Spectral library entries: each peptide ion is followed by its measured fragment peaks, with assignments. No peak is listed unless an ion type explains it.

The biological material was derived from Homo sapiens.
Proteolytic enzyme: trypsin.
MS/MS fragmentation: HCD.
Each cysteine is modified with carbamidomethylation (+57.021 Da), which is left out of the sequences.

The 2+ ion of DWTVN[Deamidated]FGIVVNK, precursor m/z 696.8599
120.081;34.1 F immonium
129.102;25.6 y1-H2O
130.086;14.2 y1-NH3
147.113;25.9 y1
159.092;12.5 W immonium
173.128;31.4 TV-CO internal
183.113;8.2 TV-H2O internal
186.124;16.0 VN-CO internal
201.123;15.7 TV internal
214.119;11.3 VN internal
244.129;8.7 y2-NH3
261.156;48.8 y2
270.181;9.3 GIV internal
274.118;96.8 a2
284.103;32.5 b2-H2O
302.113;73.9 b2
320.124;16.5 N[Deamidated]FG internal
360.224;37.5 y3
385.151;65.2 b3-H2O
403.161;31.4 b3
433.208;17.9 N[Deamidated]FGI internal
459.292;46.3 y4
484.219;16.1 b4-H2O
629.398;34.4 y6
776.466;33.4 y7
874.473;7.4 y8-NH3
891.494;100.0 y8
990.562;36.9 y9
1091.610;33.2 y10
Conf.: confident, 99%

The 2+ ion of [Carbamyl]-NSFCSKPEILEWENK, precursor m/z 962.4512
147.113;12.3 y1
159.092;21.5 W immonium
227.078;6.8 b2-H2O
244.129;5.1 y2-NH3
245.088;14.9 b2
261.156;35.1 y2
372.188;7.4 y3-H2O
374.147;20.5 b3-H2O
375.129;3.8 b3-NH3
376.165;17.3 CSK internal
390.199;14.6 y3
392.157;15.0 b3
395.140;5.9 SFC internal
552.185;7.8 b4
576.278;31.4 y4
705.326;14.1 y5
766.873;3.7 y12^2
818.409;16.3 y6
840.407;6.7 y13^2
883.927;20.0 y14^2
953.937;51.9 parent-NH3^2
1157.581;100.0 y9
1348.623;15.0 b11
1372.718;16.8 y11
1532.737;16.7 y12
1663.739;6.2 b13
Conf.: confident, 99%

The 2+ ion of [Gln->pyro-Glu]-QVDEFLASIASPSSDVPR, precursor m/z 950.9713
102.055;5.6 E immonium
120.081;13.0 F immonium
175.119;6.7 y1
245.077;65.1 DE internal
272.171;30.5 y2
326.137;18.5 b3
371.239;26.2 y3
392.143;22.6 DEF internal
455.177;84.0 b4
574.249;19.9 a5
584.235;8.0 b5-H2O
602.245;100.0 b5
715.333;42.8 b6
757.380;56.1 y7
786.374;11.7 b7
844.418;59.5 y8
897.446;7.3 y9-H2O
915.446;90.4 y9
1028.530;24.6 y10
1115.566;57.9 y11
1186.611;62.5 y12
1299.685;22.0 y13
Conf.: confident, 99%

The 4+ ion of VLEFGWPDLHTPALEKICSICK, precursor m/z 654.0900
120.081;29.9 F immonium
129.102;15.5 y1-H2O
147.113;6.1 y1
159.092;47.7 W immonium
185.165;100.0 a2
201.124;7.9 SI internal
213.087;6.3 PD internal
213.160;58.1 b2
215.139;13.4 LE-CO internal
216.114;10.3 GW-CO internal
229.118;6.3 DL internal
243.134;15.9 LE internal
244.109;14.3 GW internal
249.123;18.5 EF-CO internal
259.108;10.7 EF-H2O internal
277.119;6.9 EF internal
307.145;12.6 y2
334.140;12.5 EFG internal
342.203;17.8 b3
391.174;6.4 FGW internal
463.230;6.3 PDLH internal
564.279;12.6 PDLHT internal
627.990;61.7 y16^3
659.846;14.4 y11^2
667.290;14.4 y5
690.017;7.7 y17^3
690.347;11.0 y17^3 13C
709.028;9.9 y18^3
710.371;9.1 y12^2
758.046;16.1 y19^3
778.901;9.6 y13^2
779.400;10.9 y13^2 13C
780.378;15.0 y6
801.061;7.2 y20^3
826.432;6.5 y14-H2O^2
835.441;14.6 y14^2
908.471;8.5 y7
932.472;16.7 y16-H2O^2
941.483;92.8 y16^2
1063.034;12.7 y18^2
1063.535;18.2 y18^2 13C
1318.686;21.2 y11
Conf.: confident, 99%